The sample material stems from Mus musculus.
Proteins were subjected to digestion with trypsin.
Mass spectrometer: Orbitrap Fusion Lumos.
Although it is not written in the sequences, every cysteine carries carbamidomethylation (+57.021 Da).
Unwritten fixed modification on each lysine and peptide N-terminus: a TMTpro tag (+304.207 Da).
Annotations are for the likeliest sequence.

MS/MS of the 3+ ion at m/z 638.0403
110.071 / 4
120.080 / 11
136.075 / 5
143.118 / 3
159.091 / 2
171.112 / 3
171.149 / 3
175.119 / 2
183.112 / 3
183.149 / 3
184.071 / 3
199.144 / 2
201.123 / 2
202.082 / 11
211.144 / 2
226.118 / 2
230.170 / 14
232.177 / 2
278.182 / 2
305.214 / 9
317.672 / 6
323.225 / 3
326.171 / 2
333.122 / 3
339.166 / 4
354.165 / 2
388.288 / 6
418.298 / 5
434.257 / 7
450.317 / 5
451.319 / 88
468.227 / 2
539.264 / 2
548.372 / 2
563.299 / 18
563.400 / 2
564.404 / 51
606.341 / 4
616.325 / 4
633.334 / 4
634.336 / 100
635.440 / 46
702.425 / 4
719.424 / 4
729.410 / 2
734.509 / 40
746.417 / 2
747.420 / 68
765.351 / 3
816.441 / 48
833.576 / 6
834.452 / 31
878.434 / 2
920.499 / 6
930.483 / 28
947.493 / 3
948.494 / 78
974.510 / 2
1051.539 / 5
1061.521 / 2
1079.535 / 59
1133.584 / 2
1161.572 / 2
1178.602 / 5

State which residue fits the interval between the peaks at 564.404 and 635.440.
It works out to 71.036, which fits alanine (A) (residue mass 71.037).

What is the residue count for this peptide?
Number of residues: 12.

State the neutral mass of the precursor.
1911.099 Da; that is (m/z − 1.00728) times 3.

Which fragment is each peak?
* 451.319 = y1 +K
* 564.404 = y2 +L
* 635.440 = y3 +A
* 734.509 = y4 +V
* 833.576 = y5 +V
* 434.257 = b1 +E
* 563.299 = b2 +E
* 634.336 = b3 +A
* 747.420 = b4 +I
* 834.452 = b5 +S
* 948.494 = b6 +N
* 1079.535 = b7 +M
* 1178.602 = b8 +V
* 616.325 = b3-H2O
* 729.410 = b4-H2O
* 816.441 = b5-H2O
* 930.483 = b6-H2O
* 1061.521 = b7-H2O
* 1161.572 = b8-NH3
* 606.341 = a3
* 719.424 = a4
* 920.499 = a6
* 1051.539 = a7
* 143.118 = internal-VA-CO
* 171.112 = internal-VA
* 171.149 = internal-VV-CO
* 183.112 = internal-IS-H2O
* 184.071 = internal-SN-H2O
* 199.144 = internal-VV
* 201.123 = internal-IS
* 202.082 = internal-SN
* 333.122 = internal-SNM
* 305.214 = intact tag

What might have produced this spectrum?
* EEAISNMVVALK (confidence 0.99)

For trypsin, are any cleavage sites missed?
No missed cleavages.

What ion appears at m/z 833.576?
Ion: y5. m/z: 833.576. Corresponds to the last 5 residues (VVALK), charge 1+.